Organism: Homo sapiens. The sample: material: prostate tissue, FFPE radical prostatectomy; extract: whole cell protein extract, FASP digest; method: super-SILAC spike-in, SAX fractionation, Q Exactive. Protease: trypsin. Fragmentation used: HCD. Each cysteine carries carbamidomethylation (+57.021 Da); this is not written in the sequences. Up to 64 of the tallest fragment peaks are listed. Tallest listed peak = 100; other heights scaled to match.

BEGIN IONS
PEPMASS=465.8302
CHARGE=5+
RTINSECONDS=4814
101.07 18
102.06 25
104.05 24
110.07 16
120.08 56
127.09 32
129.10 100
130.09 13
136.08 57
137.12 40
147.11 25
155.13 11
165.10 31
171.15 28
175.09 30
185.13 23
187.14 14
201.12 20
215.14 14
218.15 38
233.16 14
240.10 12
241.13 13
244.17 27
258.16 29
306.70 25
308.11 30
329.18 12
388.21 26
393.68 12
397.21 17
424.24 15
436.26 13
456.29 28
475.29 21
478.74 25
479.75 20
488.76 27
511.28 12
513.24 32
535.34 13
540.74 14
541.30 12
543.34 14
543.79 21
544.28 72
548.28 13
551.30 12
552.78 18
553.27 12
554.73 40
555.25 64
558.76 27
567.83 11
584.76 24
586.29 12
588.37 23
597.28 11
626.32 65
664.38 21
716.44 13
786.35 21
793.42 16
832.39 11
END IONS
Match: AMKDEEKM[+15.9949]EIQEMQLKEAK
Confidence: 0.50
Other contenders: AMKDEEKM[+15.9949]ELQEMQLKEAK, probability 0.50
These differ only by I and L, which have the same mass.
Observed mass: 2324.115 Da
Ions assigned (first sequence): 101.07 [immonium Q], 102.06 [immonium E], 104.05 [immonium M], 129.10 [y1-18], 130.09 [y1-17], 147.11 [y1], 175.09 [a2], 201.12 [y2-17], 218.15 [y2], 329.18 [y3-18], 424.24 [y7^2+], 475.29 [y4], 479.75 [y8-18^2+], 488.76 [y8^2+], 543.79 [y9-18^2+], 544.28 [y9-17^2+], 552.78 [y9^2+], 554.73 [b9^2+], 588.37 [y5], 716.44 [y6], 832.39 [b7]